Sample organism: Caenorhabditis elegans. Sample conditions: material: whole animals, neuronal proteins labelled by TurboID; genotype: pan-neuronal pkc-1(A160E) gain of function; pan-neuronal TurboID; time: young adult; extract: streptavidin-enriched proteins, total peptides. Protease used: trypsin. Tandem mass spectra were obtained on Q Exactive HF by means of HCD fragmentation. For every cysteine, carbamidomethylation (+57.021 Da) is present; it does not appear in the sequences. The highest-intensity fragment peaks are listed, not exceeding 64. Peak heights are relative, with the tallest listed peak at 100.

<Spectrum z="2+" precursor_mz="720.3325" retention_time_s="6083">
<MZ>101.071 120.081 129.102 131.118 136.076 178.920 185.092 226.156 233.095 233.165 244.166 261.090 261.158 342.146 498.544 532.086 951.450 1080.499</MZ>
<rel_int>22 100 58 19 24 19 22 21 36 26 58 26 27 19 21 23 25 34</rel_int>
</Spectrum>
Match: EMVEAFCTDLPK (90%)
PTMs: only the fixed ones | Formula: C62H98N14O21S2 | Backbone bonds with an ion: 4 of 11 | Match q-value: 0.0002 | Source protein: AP-2 complex subunit alpha (apa-2, Q22601) | Taxon: Caenorhabditis elegans
Identified fragments:
ion	m/z
F immonium	120.081
y1-H2O	129.102
y2	244.166
a2	233.095
y9	1080.499
b2	261.090
y8	951.450
y2-H2O	226.156
b3-H2O	342.146